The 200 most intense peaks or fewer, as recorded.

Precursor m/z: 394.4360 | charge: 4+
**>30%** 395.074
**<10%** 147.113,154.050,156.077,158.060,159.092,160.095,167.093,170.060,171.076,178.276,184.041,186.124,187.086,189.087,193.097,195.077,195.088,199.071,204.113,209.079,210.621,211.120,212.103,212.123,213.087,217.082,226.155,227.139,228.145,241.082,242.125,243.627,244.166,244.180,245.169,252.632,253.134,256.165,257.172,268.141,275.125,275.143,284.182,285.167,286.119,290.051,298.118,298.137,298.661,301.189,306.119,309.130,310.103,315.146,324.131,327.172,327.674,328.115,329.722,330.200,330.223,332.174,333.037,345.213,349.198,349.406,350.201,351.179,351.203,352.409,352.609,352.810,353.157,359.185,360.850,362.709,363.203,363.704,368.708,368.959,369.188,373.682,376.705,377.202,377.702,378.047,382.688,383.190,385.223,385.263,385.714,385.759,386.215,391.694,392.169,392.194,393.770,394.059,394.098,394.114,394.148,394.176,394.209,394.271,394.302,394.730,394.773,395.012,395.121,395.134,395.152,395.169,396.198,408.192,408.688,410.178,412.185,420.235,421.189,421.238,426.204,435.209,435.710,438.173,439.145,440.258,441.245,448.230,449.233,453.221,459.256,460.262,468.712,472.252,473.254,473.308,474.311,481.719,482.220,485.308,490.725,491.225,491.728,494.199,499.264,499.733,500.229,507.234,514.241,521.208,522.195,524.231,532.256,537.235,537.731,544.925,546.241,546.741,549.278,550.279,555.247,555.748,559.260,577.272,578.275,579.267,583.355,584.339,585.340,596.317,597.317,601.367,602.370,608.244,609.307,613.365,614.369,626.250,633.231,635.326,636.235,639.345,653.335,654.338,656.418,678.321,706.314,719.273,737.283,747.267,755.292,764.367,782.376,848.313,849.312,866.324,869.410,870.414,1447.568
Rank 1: ARGYEESEGHNTPK, secure
Modifications: none | Calculated monoisotopic mass: 1573.7121 Da | Precursor error: +1.8 ppm | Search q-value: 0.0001 | From protein: MORC family CW-type zinc finger protein 4 (MORC4, Q8TE76) | Protein positions: 749-762 | Taxon: Homo sapiens | Neutral mass: 1573.715 Da
Ion assignments:
147.113 → y1
167.093 → GH-CO internal
189.087 → ES-CO internal
195.088 → GH internal
199.071 → ES-H2O internal
211.120 → b2-NH3
212.123 → b2-NH3 isotope
217.082 → ES internal
226.155 → y2-H2O
227.139 → y2-NH3
228.145 → b2
244.166 → y2
245.169 → y2 isotope
257.172 → a3
268.141 → b3-NH3
285.167 → b3
298.661 → y5^2+
306.119 → EGH-H2O internal
309.130 → GHN internal
324.131 → EGH internal
327.172 → y6^2+
327.674 → y6^2+ isotope
345.213 → y3
353.157 → HNT internal
382.688 → y7-H2O^2+
383.190 → y7-H2O^2+ isotope
391.694 → y7^2+
392.194 → y7^2+ isotope
410.178 → GHNT internal
420.235 → a4
421.238 → a4 isotope
426.204 → y8-H2O^2+
435.209 → y8^2+
435.710 → y8^2+ isotope
438.173 → EGHN internal
441.245 → y4-H2O
448.230 → b4
449.233 → b4 isotope
459.256 → y4
460.262 → y4 isotope
490.725 → y9-H2O^2+
491.225 → y9-H2O^2+ isotope
491.728 → y9-H2O^2+ 2nd isotope
499.733 → y9^2+
549.278 → a5
550.279 → a5 isotope
555.247 → y10-H2O^2+
555.748 → y10-H2O^2+ isotope
559.260 → b5-H2O
577.272 → b5
578.275 → b5 isotope
596.317 → y5
597.317 → y5 isotope
635.326 → y6-H2O
653.335 → y6
654.338 → y6 isotope
678.321 → a6
706.314 → b6
764.367 → y7-H2O
782.376 → y7
869.410 → y8
870.414 → y8 isotope

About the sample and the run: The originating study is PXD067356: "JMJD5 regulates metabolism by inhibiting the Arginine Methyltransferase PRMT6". The study's record names Homo sapiens and Mus musculus. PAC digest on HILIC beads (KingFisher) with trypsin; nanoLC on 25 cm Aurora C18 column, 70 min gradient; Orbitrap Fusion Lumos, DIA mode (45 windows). Experimental condition: genotype: JMJD5 wild type. Proteins were subjected to digestion with trypsin. Mass spectrometer: Orbitrap Fusion Lumos. Fragmentation method: HCD.